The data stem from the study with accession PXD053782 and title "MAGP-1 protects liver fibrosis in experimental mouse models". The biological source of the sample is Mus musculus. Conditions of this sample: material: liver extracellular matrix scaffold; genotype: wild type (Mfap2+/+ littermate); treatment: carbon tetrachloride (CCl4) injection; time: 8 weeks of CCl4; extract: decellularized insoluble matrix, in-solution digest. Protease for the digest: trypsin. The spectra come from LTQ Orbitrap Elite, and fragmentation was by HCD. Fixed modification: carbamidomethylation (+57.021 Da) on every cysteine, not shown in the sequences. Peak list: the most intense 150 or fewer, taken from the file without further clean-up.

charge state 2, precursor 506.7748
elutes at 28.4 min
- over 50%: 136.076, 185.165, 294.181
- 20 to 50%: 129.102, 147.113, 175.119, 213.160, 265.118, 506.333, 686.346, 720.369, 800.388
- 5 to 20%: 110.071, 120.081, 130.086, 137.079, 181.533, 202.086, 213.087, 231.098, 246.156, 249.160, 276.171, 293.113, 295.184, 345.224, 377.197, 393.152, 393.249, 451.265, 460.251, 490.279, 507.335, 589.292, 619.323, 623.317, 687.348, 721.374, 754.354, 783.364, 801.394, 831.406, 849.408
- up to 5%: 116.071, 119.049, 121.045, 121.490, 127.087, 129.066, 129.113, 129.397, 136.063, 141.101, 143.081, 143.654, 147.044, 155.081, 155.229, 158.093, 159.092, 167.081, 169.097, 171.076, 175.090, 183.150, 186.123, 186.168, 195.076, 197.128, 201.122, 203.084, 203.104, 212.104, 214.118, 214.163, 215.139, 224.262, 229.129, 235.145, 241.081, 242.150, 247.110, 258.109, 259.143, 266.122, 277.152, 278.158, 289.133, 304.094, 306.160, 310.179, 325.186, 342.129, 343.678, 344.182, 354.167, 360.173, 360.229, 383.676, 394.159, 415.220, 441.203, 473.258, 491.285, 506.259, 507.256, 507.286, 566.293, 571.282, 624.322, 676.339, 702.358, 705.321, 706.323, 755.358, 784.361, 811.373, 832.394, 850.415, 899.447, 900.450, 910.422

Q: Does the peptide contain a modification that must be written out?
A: No, nothing to report.

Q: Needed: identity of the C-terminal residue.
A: Residue: arginine (R).

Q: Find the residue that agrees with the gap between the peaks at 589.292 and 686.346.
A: The separation is 97.054, consistent with proline (P) at residue mass 97.053.

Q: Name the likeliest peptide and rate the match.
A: LVNPEDVAR (confident, 99%)

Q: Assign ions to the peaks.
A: a2 at 185.17; b2 at 213.16; y6 at 686.35; y7 at 800.39; y1 at 175.12; y3 at 345.22; y4 at 460.25; y6 isotope at 687.35; y7-NH3 at 783.36; y7 isotope at 801.39; y2 at 246.16; y5 at 589.29; internal-PED at 342.13; y1-NH3 at 158.09; y6++ at 343.68; y5-H2O at 571.28; b2 isotope at 214.16; a2 isotope at 186.17; b3-NH3 at 310.18; y7-NH3 isotope at 784.36; imm. R at 129.11; y2-NH3 at 229.13
Looks chimeric with: YETELAMR (2+), giving b2 at 293.11; y2 at 306.16; y3 at 377.20; b3 at 394.16; y4 at 490.28; y5 at 619.32; y6 at 720.37; y7 at 849.41